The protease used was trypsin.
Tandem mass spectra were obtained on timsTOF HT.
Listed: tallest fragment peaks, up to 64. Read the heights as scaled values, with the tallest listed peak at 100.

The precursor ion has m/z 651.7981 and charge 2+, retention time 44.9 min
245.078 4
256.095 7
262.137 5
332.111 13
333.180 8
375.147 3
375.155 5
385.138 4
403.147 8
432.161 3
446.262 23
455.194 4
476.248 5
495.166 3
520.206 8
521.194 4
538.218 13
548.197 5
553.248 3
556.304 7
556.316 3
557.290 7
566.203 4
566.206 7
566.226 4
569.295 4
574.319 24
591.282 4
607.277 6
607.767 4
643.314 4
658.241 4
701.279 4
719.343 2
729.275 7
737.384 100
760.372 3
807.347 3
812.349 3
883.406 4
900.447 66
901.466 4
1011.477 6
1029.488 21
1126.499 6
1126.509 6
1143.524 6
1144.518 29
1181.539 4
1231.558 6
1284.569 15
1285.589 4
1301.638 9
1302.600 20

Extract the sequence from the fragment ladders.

For precursor m/z 651.7981 and charge 2+: neutral mass 1301.582 Da.

y ions, from the C-terminus, starting at water plus a proton (19.018):
y2 262.137: +243.119 = a gap, perhaps D + K, or G + W, or R + S
y3 333.180: +71.043 = A
y4 446.262: +113.082 = L/I
y5 574.319: +128.057 = Q
y6 737.384: +163.065 = Y
y7 900.447: +163.063 = Y
y8 1029.488: +129.041 = E
y9 1144.518: +115.030 = D
y10 1231.558: +87.040 = S
From the last y ion to the whole peptide (MH+): 71.03 = A

b ladder (N-terminus first), start = proton (1.007):
b? 403.147: +402.140 = an unread stretch
b? 566.206: +163.059 = Y
b? 729.275: +163.069 = Y

These steps get as far as ASDEYYQLA<gap 243.119>, leaving the gaps open. Each L may be isoleucine.

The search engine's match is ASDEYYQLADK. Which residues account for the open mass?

- DK: calculated 243.122, observed 243.119
Total: 1301.578 Da calculated, 1301.582 Da from the precursor.

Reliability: secure, 99%
Assignments:
mz,ion
245.08,int DE
256.10,b3-H2O+
262.14,y2+
332.11,int SDE
333.18,y3+
375.16,a4+
385.14,b4-H2O+
403.15,b4+
446.26,y4+
455.19,int YYQ
476.25,int YQLA
538.22,a5+
548.20,b5-H2O+
556.30,y5-H2O+
557.29,y5-NH3+
566.21,b5+
574.32,y5+
607.28,y10-H2O++
607.77,y10-NH3++
701.28,a6+
729.28,b6+
737.38,y6+
900.45,y7+
1011.48,y8-H2O+
1029.49,y8+
1126.51,y9-H2O+
1144.52,y9+
1231.56,y10+